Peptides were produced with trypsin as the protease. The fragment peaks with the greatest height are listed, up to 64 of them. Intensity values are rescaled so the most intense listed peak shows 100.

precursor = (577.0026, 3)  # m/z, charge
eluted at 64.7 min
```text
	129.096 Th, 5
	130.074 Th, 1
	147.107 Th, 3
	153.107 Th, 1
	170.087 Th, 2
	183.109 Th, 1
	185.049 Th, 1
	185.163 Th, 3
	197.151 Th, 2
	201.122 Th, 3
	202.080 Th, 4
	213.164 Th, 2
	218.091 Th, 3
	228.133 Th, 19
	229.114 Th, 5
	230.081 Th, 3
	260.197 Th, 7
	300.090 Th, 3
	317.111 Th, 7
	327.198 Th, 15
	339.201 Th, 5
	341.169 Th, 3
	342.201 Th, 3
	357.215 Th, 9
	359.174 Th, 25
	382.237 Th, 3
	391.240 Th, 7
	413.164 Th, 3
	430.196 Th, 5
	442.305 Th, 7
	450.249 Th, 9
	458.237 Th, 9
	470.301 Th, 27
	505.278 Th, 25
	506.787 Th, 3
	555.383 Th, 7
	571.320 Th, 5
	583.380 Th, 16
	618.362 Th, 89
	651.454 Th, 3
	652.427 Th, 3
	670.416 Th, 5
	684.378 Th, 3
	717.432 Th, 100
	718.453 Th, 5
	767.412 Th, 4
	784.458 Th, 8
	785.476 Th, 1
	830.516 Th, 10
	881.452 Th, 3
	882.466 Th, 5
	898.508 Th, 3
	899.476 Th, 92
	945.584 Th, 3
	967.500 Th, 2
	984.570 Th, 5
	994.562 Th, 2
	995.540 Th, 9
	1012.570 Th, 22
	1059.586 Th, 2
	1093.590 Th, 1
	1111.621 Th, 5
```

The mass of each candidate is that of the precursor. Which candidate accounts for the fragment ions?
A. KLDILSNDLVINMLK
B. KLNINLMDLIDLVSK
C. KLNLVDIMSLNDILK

It is A, KLDILSNDLVINMLK.

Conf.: 99%
Interpreted peaks:
201.122 → internal LS
202.080 → internal SN
228.133 → internal IN
260.197 → y(2)+
317.111 → internal SND
327.198 → b(6)-NH3++
339.201 → b(3)-H2O+
342.201 → internal LDI
357.215 → b(3)+
359.174 → internal INM
391.240 → y(3)+
430.196 → internal LSND
442.305 → a(4)+
450.249 → b(8)++
470.301 → b(4)+
505.278 → y(4)+
506.787 → b(9)++
555.383 → a(5)+
571.320 → precursor-NH3+++
583.380 → b(5)+
618.362 → y(5)+
670.416 → b(6)+
717.432 → y(6)+
784.458 → b(7)+
830.516 → y(7)+
882.466 → b(8)-NH3+
899.476 → b(8)+
984.570 → a(9)+
994.562 → b(9)-H2O+
995.540 → b(9)-NH3+
1012.570 → b(9)+
1059.586 → y(9)+
1111.621 → b(10)+